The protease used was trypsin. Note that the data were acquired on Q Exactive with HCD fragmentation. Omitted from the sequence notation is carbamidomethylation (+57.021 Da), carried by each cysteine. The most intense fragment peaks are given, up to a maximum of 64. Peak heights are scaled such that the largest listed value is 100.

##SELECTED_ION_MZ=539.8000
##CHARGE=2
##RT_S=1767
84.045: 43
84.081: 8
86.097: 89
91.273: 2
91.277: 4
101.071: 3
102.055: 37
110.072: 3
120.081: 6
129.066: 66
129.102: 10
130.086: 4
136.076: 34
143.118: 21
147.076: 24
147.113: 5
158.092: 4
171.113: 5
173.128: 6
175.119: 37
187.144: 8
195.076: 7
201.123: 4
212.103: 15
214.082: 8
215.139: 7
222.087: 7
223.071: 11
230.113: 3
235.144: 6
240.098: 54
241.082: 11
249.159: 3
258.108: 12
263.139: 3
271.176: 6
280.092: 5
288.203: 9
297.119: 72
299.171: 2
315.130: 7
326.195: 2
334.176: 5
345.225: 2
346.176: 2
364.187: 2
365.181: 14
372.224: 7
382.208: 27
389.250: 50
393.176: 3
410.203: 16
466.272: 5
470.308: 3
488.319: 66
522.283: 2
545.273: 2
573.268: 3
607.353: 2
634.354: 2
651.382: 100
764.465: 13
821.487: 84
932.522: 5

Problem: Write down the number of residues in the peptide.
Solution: The peptide has 9 residues.

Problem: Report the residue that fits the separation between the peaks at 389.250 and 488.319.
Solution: A difference of 99.069 is observed; it matches valine (V), residue mass 99.068.

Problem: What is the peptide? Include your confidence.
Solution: EQGLYVTIR, very high

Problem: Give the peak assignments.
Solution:
- y5, 651.382
- imm L/I, 86.097
- y7, 821.487
- b3-H2O, 297.119
- y4, 488.319
- b2-H2O, 240.098
- y3, 389.250
- imm E-H2O, 84.045
- y1, 175.119
- a1, 102.055
- imm Y, 136.076
- int(GL-CO), 143.118
- b4-H2O, 410.203
- y6, 764.465
- b2, 258.108
- b2-NH3, 241.082
- y2, 288.203
- int(TI-CO), 187.144
- b3, 315.130
- y3-NH3, 372.224
- int(TI), 215.139
- int(YV-CO), 235.144
- y2-NH3, 271.176
- int(VT-CO), 173.128
- int(GLY), 334.176
- y8-H2O 2+, 466.272
- int(GL), 171.113
- y8-NH3, 932.522
- y1-NH3, 158.092
- int(VT), 201.123
- imm Q, 101.071
- int(YV), 263.139
- y4-H2O, 470.308
- a2, 230.113
- b5-H2O, 573.268
- y5-NH3, 634.354
- int(YVT-H2O), 346.176
- y5 2+, 326.195
- int(YVT), 364.187
- int(QGL), 299.171

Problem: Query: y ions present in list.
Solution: y1, y2, y3, y4, y5, y6 and y7.

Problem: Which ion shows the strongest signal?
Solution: The ion y5 gives the peak at m/z 651.382; it corresponds to the last 5 residues (YVTIR), charge 1+.

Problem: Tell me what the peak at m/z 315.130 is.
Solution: m/z 315.130 is due to b3, that is, the first 3 residues (EQG), charge 1+.

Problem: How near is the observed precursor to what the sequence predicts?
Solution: m/z calculated: 539.7982. Resulting error: +3.3 ppm.